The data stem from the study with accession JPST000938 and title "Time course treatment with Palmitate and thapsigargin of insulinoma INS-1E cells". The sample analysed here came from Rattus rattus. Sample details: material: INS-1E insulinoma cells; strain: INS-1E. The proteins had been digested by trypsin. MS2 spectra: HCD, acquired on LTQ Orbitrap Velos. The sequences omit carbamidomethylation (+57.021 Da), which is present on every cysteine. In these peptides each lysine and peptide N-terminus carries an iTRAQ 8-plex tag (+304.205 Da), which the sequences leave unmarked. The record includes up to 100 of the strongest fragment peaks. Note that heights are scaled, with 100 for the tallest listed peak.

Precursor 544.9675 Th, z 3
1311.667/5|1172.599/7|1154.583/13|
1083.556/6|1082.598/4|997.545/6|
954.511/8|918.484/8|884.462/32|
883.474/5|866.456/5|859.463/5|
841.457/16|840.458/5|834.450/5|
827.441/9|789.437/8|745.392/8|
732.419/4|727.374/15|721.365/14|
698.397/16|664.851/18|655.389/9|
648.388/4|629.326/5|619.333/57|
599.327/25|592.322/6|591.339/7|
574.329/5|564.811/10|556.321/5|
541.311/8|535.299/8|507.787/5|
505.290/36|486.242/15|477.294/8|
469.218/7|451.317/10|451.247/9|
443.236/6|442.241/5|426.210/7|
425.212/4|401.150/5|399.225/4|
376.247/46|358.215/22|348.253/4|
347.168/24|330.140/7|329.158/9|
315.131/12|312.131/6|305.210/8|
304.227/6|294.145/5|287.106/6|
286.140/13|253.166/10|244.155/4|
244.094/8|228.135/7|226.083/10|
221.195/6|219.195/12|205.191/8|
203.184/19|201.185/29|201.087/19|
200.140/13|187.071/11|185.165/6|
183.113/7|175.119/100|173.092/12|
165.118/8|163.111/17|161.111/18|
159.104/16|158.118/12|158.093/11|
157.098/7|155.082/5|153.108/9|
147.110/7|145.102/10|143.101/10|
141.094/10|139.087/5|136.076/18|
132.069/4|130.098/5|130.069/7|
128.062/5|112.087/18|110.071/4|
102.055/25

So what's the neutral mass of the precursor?
With 1.00728 as the proton mass, (m/z − 1.00728) × 3 = 1631.881 Da.

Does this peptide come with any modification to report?
No.

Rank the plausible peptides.
AENLGEVLRGDR (0.99)

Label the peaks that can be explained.
175.119 (y_1), 347.168 (y_3), 358.215 (y_6²⁺), 451.247 (y_8²⁺), 507.787 (y_9²⁺), 564.811 (y_10²⁺), 629.326 (y_11²⁺), 376.247 (b_1), 505.290 (b_2), 619.333 (b_3), 732.419 (b_4), 789.437 (b_5), 918.484 (b_6), 158.093 (y_1-NH3), 329.158 (y_3-H2O), 330.140 (y_3-NH3), 486.242 (y_4-NH3), 599.327 (y_5-NH3), 698.397 (y_6-NH3), 827.441 (y_7-NH3), 883.474 (y_8-H2O), 884.462 (y_8-NH3), 442.241 (y_8-H2O²⁺), 997.545 (y_9-NH3), 348.253 (a_1), 477.294 (a_2), 591.339 (a_3), 187.071 (GE internal), 200.140 (NL-CO internal), 226.083 (EN-H2O internal), 228.135 (NL internal), 244.094 (EN internal), 286.140 (GEV internal), 399.225 (LGEV internal), 102.055 (imm. E), 112.087 (imm. R-NH3), 305.210 (intact tag)